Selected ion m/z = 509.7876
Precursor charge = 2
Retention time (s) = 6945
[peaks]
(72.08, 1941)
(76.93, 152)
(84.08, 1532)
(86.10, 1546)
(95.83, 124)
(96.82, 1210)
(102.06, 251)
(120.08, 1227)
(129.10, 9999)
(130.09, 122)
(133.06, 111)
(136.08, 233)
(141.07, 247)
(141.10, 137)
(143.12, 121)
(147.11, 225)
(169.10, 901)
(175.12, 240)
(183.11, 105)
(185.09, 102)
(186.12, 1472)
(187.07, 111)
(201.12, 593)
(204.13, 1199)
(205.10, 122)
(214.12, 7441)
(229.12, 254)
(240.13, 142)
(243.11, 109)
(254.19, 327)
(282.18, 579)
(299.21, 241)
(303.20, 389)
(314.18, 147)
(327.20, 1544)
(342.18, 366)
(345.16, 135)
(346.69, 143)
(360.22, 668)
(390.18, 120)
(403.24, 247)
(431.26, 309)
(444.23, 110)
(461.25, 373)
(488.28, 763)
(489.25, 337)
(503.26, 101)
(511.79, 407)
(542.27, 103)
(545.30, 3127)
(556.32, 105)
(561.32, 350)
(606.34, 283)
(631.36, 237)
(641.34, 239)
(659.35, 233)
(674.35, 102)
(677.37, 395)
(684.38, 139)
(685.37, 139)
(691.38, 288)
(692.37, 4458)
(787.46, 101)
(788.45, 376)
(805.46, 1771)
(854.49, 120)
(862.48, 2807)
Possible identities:
1. [Carbamidomethyl]-VGLFGGAGVGK	high
Mods: carbamidomethylation on the N-terminus; Intensity explained: 80%; Backbone bonds with an ion: 10 of 10; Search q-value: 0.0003; Observed mass: 1017.561 Da
Marked peaks: 129.10 (a1), 214.12 (b2), 692.37 (y8), 545.30 (y7), 862.48 (y10), 72.08 (V immonium), 805.46 (y9), 86.10 (L/I immonium), 327.20 (b3), 84.08 (K-NH3 immonium), 186.12 (a2), 120.08 (F immonium), 204.13 (y2), 488.28 (y6), 360.22 (y4), 303.20 (y3), 431.26 (y5), 299.21 (a3), 641.34 (b7-H2O), 631.36 (a7), 659.35 (b7), 147.11 (y1), 346.69 (y8^2+), 205.10 (internal FG), 130.09 (y1-NH3), 243.11 (internal GGAG)

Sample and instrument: Sample conditions: organism: Synechococcus; treatment: uninfected. The peptides result from digestion with trypsin. The instrument was Q Exactive, and the fragmentation method was HCD.